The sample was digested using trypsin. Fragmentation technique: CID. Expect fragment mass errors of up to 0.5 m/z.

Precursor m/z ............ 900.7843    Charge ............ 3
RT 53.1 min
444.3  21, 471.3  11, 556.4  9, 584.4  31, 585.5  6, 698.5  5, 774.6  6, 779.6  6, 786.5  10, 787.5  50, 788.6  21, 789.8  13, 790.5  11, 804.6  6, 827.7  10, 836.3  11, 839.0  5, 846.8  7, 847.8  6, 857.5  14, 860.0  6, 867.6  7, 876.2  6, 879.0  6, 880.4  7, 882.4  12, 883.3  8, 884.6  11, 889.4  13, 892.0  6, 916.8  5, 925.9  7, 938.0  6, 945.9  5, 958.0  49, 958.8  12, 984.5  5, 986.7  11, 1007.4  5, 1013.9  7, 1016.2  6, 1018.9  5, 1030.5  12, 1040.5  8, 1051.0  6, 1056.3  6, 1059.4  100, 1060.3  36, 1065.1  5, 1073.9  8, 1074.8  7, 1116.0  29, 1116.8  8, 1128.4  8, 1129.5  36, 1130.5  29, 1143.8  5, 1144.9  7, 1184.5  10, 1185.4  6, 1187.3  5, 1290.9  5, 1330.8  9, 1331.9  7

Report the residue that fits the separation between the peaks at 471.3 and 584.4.
Gap 113.1: leucine or isoleucine (L/I), residue mass 113.1.

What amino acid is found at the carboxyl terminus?
Arginine (R).

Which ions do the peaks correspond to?
444.3 y4
787.5 y7 +PFV
1030.5 y9 +QD
774.6 y13++
839.0 y14++ +E
889.4 y15++ +T
1059.4 y18++ +PEL
1116.0 y19++ +L
1184.5 y20++ +H
471.3 b4
584.4 b5 +L
779.6 b13++
836.3 b14++ +L
1129.5 b19++
884.6 y8-H2O
556.4 a5
827.7 y21+++ or b14-NH3++
585.5 b5 isotope
788.6 y7 isotope

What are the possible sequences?
  GYLHLPELTEEKFLQDPFVPGDR 99%

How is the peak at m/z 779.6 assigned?
The peak at m/z 779.6 is b13++: the first 13 residues (GYLHLPELTEEKF), charge 2+.